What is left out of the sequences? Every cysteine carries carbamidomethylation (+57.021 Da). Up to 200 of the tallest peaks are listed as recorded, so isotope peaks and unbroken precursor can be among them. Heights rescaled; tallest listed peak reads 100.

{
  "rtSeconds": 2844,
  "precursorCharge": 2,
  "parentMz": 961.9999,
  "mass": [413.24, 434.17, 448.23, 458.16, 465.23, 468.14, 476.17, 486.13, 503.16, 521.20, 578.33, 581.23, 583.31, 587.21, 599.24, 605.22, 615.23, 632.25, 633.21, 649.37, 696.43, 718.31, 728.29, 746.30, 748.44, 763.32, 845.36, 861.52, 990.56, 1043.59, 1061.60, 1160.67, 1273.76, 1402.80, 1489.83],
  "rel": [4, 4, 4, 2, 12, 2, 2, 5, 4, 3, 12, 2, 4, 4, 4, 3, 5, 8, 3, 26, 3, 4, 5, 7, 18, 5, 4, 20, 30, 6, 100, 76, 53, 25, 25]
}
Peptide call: FDGNSELVAELVALNGFK (99%)
Theoretical neutral mass: 1921.9785 Da
Precursor error: +3.5 ppm
Backbone bonds with an ion: 10 of 17
Residues the ladder does not order: F1-N4, L14-K18
Peak assignments:
| m/z | ion |
|---|---|
| 578.33 | y5 |
| 649.37 | y6 |
| 748.44 | y7 |
| 861.52 | y8 |
| 990.56 | y9 |
| 1061.60 | y10 |
| 1160.67 | y11 |
| 1273.76 | y12 |
| 1402.80 | y13 |
| 1489.83 | y14 |
| 521.20 | b5 |
| 763.32 | b7 |
| 1043.59 | y10-H2O |
| 746.30 | b7-NH3 |
| 845.36 | b8-NH3 |
| 413.24 | internal-ELVA |

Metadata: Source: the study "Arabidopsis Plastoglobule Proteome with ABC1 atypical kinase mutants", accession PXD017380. Taxon: Arabidopsis thaliana. The sample: strain: Col-0; time: 2.5 weeks growth; medium: soil, 16 hour photoperiod. Protein digestion was performed with trypsin. The mass spectrometer was Q Exactive.